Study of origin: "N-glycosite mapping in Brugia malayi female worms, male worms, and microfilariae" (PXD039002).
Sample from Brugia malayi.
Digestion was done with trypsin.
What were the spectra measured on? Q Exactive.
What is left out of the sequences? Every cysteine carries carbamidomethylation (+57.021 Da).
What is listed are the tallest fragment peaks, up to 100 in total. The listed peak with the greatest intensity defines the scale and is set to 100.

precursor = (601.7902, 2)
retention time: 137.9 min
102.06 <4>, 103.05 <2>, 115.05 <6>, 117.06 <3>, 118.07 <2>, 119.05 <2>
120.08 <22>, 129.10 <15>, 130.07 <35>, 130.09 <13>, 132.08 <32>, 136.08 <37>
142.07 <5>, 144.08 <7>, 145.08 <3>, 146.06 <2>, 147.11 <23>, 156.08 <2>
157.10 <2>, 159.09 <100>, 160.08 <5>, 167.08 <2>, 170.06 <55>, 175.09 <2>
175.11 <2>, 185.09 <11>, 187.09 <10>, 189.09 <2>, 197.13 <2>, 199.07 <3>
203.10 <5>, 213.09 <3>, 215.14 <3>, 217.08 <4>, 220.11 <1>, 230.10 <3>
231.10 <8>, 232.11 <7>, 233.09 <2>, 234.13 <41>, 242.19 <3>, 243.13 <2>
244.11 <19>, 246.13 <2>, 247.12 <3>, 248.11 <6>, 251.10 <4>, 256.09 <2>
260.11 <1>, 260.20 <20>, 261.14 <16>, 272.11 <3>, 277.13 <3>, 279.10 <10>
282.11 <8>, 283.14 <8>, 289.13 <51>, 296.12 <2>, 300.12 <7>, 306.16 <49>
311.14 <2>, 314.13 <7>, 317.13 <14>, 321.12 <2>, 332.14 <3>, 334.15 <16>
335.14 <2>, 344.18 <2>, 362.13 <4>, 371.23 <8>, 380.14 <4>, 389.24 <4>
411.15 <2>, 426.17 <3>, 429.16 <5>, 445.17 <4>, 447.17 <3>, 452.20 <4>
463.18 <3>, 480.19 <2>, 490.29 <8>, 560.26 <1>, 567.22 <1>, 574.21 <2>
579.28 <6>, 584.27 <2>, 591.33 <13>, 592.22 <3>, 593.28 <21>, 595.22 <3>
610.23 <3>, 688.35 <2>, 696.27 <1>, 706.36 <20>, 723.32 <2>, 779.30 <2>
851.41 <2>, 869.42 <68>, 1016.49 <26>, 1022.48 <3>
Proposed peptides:
  WFYDTTELK (very high)
Modifications: none
Error: +0.3 ppm
Explained intensity: 57%
Bonds covered: 8 of 8
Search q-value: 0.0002
Protein match: BMA-DIM-1 (bma-dim-1, A0A0K0J5A2)
Residues: 39-47
Species: Brugia malayi
Precursor neutral mass: 1201.566 Da
Order not shown by the fragments: none
Explained peaks: 147.11 -> y1+, 260.20 -> y2+, 389.24 -> y3+, 490.29 -> y4+, 591.33 -> y5+, 706.36 -> y6+, 869.42 -> y7+, 1016.49 -> y8+, 334.15 -> b2+, 129.10 -> y1-H2O+, 130.09 -> y1-NH3+, 242.19 -> y2-H2O+, 371.23 -> y3-H2O+, 688.35 -> y6-H2O+, 851.41 -> y7-H2O+, 306.16 -> a2+, 593.28 -> precursor-NH3++, 175.11 -> int(TT-CO), 185.09 -> int(TT-H2O), 189.09 -> int(DT-CO), 199.07 -> int(DT-H2O), 203.10 -> int(TT), 213.09 -> int(TE-H2O), 215.14 -> int(EL-CO), 217.08 -> int(DT), 231.10 -> int(TE), 243.13 -> int(EL), 251.10 -> int(YD-CO), 279.10 -> int(YD), 283.14 -> int(FY-CO), 311.14 -> int(FY), 314.13 -> int(TTE-H2O), 332.14 -> int(TTE), 344.18 -> int(TEL), 362.13 -> int(YDT-H2O), 380.14 -> int(YDT), 426.17 -> int(FYD), 447.17 -> int(DTTE), 102.06 -> imm E, 120.08 -> imm F, 136.08 -> imm Y, 159.09 -> imm W